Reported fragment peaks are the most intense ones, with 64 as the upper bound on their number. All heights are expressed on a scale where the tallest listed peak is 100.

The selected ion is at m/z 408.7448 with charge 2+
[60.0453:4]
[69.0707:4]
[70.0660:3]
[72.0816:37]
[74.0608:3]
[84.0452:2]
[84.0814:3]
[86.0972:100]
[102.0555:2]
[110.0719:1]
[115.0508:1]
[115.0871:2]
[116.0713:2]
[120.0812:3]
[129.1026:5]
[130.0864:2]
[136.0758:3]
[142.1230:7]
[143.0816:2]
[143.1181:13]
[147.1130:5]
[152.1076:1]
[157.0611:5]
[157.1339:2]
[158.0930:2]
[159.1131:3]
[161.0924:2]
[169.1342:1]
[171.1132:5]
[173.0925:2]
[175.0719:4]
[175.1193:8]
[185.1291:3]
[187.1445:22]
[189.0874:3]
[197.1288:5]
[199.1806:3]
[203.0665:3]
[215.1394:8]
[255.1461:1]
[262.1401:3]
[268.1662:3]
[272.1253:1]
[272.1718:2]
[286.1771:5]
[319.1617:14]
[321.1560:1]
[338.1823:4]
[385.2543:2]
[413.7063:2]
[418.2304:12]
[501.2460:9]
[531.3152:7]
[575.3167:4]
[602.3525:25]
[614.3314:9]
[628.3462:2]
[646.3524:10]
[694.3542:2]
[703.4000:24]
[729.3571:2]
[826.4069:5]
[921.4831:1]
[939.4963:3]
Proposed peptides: {"ITALVGDK": 0.99}
Molecular formula: C36H65N9O12
Calculated monoisotopic mass: 815.4753 Da
Precursor mass error: -0.3 ppm
Backbone bonds with an ion: 7 of 7
Protein's organism: Enterobacter cloacae
Ion assignments:
m/z 72.0816: immonium V
m/z 74.0608: immonium T
m/z 84.0814: immonium K-NH3
m/z 86.0972: immonium L/I
m/z 129.1026: y1-H2O+
m/z 130.0864: y1-NH3+
m/z 147.1130: y1+
m/z 157.1339: internal AL-CO
m/z 173.0925: internal TA
m/z 185.1291: internal AL
m/z 187.1445: a2+
m/z 197.1288: b2-H2O+
m/z 215.1394: b2+
m/z 262.1401: y2+
m/z 268.1662: b3-H2O+
m/z 272.1253: internal VGD
m/z 286.1771: b3+
m/z 319.1617: y3+
m/z 418.2304: y4+
m/z 531.3152: y5+
m/z 602.3525: y6+
m/z 703.4000: y7+

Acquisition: Source organism: Enterobacter cloacae. Experimental condition: strain: ATCC 23355; material: cell lysate; extract: streptavidin enrichment of click-labelled proteins. Proteins were subjected to digestion with trypsin. The peptides were measured on Q Exactive Plus. Peaks come from MaxQuant's processed lists, in which most multiply charged fragments are given as 1+.